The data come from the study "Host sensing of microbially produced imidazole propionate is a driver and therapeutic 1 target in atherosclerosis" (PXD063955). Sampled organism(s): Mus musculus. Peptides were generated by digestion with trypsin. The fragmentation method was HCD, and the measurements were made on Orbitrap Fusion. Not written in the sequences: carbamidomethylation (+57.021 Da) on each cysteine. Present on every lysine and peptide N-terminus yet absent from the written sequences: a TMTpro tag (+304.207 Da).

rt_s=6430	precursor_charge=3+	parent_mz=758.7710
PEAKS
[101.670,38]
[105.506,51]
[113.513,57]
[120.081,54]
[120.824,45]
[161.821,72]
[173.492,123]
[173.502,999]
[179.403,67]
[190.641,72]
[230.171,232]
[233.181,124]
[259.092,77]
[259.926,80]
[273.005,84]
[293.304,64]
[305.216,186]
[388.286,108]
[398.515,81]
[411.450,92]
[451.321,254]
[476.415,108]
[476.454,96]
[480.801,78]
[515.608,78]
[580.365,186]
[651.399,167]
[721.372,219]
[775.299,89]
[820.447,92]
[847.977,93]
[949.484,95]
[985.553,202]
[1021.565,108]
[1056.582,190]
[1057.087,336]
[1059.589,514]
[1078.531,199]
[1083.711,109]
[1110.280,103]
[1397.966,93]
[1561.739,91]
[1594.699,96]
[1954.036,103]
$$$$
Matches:
- SAEEVEEIKAEK, probability 0.99
PTMs: only the fixed ones
Error: -1.1 ppm
Explained intensity: 25%
Observed mass: 2273.291 Da
Ions assigned: tag ion 305.216; y1 451.321; y2 580.365; y3 651.399; b4 721.372; b5 820.447; b10 2+ 847.977; b6 949.484; b7 1078.531; y4 1083.711